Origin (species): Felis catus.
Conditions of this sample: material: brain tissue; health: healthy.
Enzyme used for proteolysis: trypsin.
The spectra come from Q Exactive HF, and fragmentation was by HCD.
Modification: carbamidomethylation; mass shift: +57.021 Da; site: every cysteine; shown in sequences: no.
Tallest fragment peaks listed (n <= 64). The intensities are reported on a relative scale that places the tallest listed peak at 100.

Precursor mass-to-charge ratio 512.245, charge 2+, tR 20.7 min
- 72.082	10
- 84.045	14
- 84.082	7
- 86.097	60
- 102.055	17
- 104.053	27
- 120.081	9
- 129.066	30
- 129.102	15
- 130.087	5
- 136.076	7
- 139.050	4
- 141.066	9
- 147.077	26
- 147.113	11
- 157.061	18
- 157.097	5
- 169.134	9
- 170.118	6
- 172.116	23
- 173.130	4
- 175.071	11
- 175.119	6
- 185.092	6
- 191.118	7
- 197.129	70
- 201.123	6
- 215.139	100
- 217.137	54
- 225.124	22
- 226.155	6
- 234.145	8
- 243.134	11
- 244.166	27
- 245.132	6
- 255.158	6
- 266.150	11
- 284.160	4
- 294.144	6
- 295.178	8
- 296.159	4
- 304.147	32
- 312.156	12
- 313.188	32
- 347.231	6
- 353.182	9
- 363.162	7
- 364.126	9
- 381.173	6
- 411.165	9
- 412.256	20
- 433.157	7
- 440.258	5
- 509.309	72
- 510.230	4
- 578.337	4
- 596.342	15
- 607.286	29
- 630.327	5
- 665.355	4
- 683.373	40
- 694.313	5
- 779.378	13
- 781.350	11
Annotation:
147.113: y1
234.145: y2
347.231: y3
779.378: y7
245.132: b2
129.102: y1-H2O
130.087: y1-NH3
217.137: a2
84.045: imm. E-H2O
84.082: imm. K-NH3
86.097: imm. L/I
102.055: imm. E
104.053: imm. M
Putative peptide: MLSSEELSK
ID confidence: 90%
Competing matches: n/a
Modifications: none | Observed mass: 1022.475 Da